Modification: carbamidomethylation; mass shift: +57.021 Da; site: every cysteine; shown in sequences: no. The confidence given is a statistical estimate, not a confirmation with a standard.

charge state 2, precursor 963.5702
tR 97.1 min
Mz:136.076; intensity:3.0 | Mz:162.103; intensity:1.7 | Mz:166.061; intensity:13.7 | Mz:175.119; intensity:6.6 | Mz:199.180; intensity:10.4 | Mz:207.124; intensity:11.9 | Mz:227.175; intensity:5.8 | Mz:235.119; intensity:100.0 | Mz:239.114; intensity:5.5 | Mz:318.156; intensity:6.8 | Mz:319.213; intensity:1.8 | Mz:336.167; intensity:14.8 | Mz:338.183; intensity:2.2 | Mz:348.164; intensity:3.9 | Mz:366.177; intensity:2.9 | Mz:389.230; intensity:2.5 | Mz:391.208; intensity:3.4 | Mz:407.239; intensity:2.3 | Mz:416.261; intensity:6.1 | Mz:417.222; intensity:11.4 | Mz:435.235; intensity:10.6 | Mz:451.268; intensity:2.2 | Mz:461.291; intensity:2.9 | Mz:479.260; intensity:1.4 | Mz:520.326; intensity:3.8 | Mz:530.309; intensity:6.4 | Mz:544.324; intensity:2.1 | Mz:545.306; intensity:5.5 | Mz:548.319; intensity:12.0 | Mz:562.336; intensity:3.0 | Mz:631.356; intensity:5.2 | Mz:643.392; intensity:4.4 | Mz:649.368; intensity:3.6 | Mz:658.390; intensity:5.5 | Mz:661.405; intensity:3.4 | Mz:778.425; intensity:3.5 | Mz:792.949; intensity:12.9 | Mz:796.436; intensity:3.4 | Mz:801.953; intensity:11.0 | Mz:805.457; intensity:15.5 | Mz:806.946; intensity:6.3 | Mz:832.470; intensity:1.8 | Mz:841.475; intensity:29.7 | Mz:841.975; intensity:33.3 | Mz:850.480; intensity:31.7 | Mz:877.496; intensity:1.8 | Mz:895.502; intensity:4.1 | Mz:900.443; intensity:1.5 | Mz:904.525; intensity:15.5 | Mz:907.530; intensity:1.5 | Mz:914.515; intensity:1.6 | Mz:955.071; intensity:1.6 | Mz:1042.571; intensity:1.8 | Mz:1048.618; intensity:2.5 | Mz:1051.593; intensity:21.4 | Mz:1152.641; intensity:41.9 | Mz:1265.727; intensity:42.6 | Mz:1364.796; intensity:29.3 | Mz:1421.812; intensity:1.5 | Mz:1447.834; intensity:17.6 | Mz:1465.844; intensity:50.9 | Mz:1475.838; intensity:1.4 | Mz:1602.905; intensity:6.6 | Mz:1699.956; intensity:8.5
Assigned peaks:
mz,ion
235.119,internal PH
1465.844,y12
1265.727,y10
1152.641,y9
841.975,y14-NH3++
850.480,y14++
841.475,y14-H2O++
1364.796,y11
1051.593,y8
1447.834,y12-H2O
904.525,y7
805.457,y6
336.167,internal PHT
792.949,y13-H2O++
548.319,internal PHTVL
207.124,internal PH-CO
801.953,y13++
435.235,internal PHTV
199.180,a2
1699.956,y14
318.156,internal PHT-H2O
1602.905,y13
175.119,y1
416.261,y3
227.175,b2
545.306,y4
239.114,internal HT
658.390,y5
643.392,b6-H2O
649.368,internal PHTVLT
661.405,b6
562.336,b5
461.291,b4
451.268,internal HTVL
338.183,internal HTV
544.324,b5-H2O
Peptide: LIPHTVLTFVFLEQLR 0.99
Molecular formula: C93H148N22O22
Precursor mass error: +6.2 ppm
Taxon: Homo sapiens
Observed mass: 1925.126 Da
Order not shown by the fragments: Q14-L15

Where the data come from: The analysed material came from Homo sapiens. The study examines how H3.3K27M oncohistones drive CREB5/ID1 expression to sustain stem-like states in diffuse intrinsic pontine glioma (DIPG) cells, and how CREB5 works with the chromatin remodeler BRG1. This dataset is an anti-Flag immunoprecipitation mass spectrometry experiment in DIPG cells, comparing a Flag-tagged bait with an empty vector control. Experimental condition: material: cells; extract: anti-Flag immunoprecipitation. Protein digestion was performed with trypsin. Instrument: Q Exactive HF (fragmentation by HCD).